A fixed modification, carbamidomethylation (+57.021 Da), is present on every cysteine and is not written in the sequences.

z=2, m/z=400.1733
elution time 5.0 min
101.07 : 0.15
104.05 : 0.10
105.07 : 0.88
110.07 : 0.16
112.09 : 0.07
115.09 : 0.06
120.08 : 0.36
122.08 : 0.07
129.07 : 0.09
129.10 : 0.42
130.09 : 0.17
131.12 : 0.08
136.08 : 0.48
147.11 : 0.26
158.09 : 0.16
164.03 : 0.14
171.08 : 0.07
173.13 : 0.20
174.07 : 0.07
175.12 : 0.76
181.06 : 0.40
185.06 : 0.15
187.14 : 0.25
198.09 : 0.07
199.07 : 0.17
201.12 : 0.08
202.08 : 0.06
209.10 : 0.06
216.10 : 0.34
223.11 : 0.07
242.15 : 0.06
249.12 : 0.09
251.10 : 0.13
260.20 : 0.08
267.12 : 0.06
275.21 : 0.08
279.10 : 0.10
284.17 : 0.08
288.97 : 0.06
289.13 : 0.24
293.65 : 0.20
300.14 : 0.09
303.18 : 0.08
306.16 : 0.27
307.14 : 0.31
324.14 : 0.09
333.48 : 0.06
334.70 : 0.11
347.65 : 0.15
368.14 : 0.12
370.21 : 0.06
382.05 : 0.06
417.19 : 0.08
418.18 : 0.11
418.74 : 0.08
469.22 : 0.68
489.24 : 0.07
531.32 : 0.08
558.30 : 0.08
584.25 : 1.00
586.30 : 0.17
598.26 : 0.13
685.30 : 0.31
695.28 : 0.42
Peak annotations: 104.05 [Imm-M], 112.09 [Imm-R-NH3], 136.08 [Imm-Y], 158.09 [y1-NH3], 175.12 [y1], 198.09 [b3-H2O], 216.10 [b3], 347.65 [y6-H2O^2], 469.22 [y3], 584.25 [y4], 695.28 [y6-NH3]
Call: SAGDMYR
Match confidence: medium

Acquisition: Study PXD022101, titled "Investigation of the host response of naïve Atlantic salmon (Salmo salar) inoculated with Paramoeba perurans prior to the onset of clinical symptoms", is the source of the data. The biological source of the sample is Salmo salar. Sample details: material: blood serum. The peptides result from digestion with trypsin. Which instrument and fragmentation? Q Exactive and HCD.